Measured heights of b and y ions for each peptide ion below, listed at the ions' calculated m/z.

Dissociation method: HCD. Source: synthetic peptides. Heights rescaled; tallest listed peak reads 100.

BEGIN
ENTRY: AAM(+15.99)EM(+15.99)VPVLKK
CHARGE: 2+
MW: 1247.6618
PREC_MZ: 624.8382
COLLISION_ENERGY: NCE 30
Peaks
143.081;20 b2
147.113;52 y1
275.208;57 y2
290.117;23 b3
388.292;30 y3
419.159;13 b4
480.283;4 y8 2+
487.360;3 y4
553.801;78 y9 2+
566.195;26 b5
584.413;100 y5
589.320;42 y10 2+
665.263;24 b6
683.481;32 y6
830.517;30 y7
861.384;7 b8
959.559;55 y8
974.469;15 b9
1106.595;4 y9
END

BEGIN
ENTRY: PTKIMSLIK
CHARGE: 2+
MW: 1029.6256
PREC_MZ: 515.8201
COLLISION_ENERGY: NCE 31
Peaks
147.113;90 y1
199.108;45 b2
260.197;20 y2
327.203;29 b3
373.281;4 y3
416.770;28 y7 2+
440.287;27 b4
460.313;8 y4
467.294;39 y8 2+
591.353;56 y5
658.359;6 b6
771.443;43 b7
832.532;100 y7
884.527;19 b8
933.580;80 y8
END

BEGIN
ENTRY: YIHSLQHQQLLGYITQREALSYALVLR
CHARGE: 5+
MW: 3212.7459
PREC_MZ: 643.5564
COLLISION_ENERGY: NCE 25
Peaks
175.119;10 y1
194.139;4 y3 2+
250.681;19 y4 2+
277.155;2 b2
286.200;10 y5 2+
288.203;35 y2
367.732;11 y6 2+
379.193;1 b9 3+
387.271;96 y3
411.248;3 y7 2+
414.214;5 b3
440.227;1 b7 2+
500.355;100 y4
504.257;2 b8 2+
565.639;1 b14 3+
568.286;10 b9 2+
571.393;67 y5
599.321;4 b15 3+
614.330;2 b5
624.828;20 b10 2+
645.880;1 y11 2+
681.370;19 b11 2+
694.041;2 b17 3+
709.881;22 b12 2+
734.456;11 y6
737.055;10 b18 3+
742.388;2 b6
760.433;15 y13 2+
760.734;40 b19 3+
791.412;21 b13 2+
798.429;24 b20 3+
816.975;2 y14 2+
827.440;34 b21 3+
847.954;7 b14 2+
879.447;1 b7
881.794;1 b22 3+
898.478;2 b15 2+
905.473;4 b23 3+
1007.506;1 b8
1105.079;1 b18 2+
1140.598;7 b19 2+
1197.140;3 b20 2+
1240.656;7 b21 2+
1322.188;1 b22 2+
1357.706;1 b23 2+
END

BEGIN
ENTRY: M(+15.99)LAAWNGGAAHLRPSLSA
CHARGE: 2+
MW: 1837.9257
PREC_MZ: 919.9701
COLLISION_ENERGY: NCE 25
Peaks
261.127;52 b2
332.164;60 b3
403.201;55 b4
474.256;37 y5
589.280;24 b5
630.357;34 y6
683.346;13 b13 2+
718.873;26 y14 2+
731.872;13 b14 2+
743.441;28 y7
754.392;39 y15 2+
775.388;13 b15 2+
789.910;52 y16 2+
831.930;31 b16 2+
875.446;17 b17 2+
880.500;44 y8
951.537;40 y9
1079.596;27 y11
1096.499;18 b11
1136.617;62 y12
1209.583;24 b12
1250.660;100 y13
1365.684;25 b13
1436.739;72 y14
1507.776;62 y15
1578.814;19 y16
END

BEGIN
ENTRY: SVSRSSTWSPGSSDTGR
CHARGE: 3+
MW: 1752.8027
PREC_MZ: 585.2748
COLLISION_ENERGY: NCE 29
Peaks
175.119;2 y1
187.108;3 b2
333.188;12 y3
388.680;100 y8 2+
430.241;1 b4
432.196;15 y9 2+
446.220;2 b8 2+
448.215;3 y4
489.736;3 b9 2+
517.273;2 b5
535.247;10 y5
566.773;1 b11 2+
575.760;2 y11 2+
604.305;3 b6
610.289;1 b12 2+
622.279;15 y6
679.301;35 y7
705.353;19 b7
776.353;75 y8
784.358;10 y15 2+
863.385;14 y9
891.432;19 b8
978.464;47 b9
1049.465;1 y10
END